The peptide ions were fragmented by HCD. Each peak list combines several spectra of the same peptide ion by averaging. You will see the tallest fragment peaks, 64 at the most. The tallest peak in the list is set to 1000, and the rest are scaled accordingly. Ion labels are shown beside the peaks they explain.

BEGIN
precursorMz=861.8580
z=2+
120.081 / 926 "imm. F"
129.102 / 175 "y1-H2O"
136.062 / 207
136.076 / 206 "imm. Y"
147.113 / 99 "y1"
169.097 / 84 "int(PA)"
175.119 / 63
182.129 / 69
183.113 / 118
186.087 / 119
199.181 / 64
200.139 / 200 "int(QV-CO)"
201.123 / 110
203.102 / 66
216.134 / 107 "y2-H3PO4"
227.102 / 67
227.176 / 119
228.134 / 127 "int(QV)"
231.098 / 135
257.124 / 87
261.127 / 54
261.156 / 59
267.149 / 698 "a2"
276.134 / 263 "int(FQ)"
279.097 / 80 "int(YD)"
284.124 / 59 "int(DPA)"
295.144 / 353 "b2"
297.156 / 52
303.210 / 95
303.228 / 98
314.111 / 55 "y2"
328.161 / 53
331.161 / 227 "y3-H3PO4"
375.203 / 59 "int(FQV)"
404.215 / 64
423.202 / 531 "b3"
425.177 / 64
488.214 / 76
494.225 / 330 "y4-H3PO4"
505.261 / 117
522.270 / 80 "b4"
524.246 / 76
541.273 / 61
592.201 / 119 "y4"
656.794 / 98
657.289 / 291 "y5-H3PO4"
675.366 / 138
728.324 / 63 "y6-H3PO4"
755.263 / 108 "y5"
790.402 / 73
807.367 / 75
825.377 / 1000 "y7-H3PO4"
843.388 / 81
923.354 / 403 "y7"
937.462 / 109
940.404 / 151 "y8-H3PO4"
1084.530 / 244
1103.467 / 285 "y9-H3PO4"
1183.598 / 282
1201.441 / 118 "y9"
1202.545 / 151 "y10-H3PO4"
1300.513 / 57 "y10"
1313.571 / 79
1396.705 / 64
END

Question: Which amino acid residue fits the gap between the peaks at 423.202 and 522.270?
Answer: gap=99.068; residue=valine (V); residue mass=99.068

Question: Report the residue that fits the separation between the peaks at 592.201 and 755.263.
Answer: Taking the difference yields 163.062, in agreement with tyrosine (Y), residue mass 163.063.

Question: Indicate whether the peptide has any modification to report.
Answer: Yes, it carries phosphorylation on S12.

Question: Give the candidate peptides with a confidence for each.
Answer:
#1 FFQVYDPAYYDS[+79.9663]K [almost certain, 99%]